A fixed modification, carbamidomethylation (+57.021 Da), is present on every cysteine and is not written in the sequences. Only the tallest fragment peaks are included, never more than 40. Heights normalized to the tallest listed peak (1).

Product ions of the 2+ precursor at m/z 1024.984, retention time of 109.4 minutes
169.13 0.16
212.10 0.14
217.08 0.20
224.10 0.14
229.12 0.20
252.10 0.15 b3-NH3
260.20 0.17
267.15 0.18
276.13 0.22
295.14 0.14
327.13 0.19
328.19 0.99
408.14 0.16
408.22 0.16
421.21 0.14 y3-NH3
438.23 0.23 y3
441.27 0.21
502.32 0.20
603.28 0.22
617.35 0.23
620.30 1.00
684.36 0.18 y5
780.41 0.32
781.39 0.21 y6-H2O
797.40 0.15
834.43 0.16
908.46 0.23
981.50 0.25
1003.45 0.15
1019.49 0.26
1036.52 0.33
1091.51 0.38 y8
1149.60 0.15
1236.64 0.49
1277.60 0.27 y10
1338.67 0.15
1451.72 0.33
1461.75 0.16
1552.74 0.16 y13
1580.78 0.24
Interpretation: NGPVEGAFSVYEDFVQYK (prob. 90%)
Modifications: none; Monoisotopic mass: 2047.9527 Da; Matched intensity: 17%; Bond coverage: 5 of 17; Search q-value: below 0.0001

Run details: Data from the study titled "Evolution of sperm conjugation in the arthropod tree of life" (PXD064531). Sample details: organism: Cuerna striata; material: spermatostyles (pooled from several males); extract: SDS-PAGE gel slice, in-gel tryptic digest; fraction: gel slice 4. Protease for the digest: trypsin. Instrument | Orbitrap Fusion Lumos.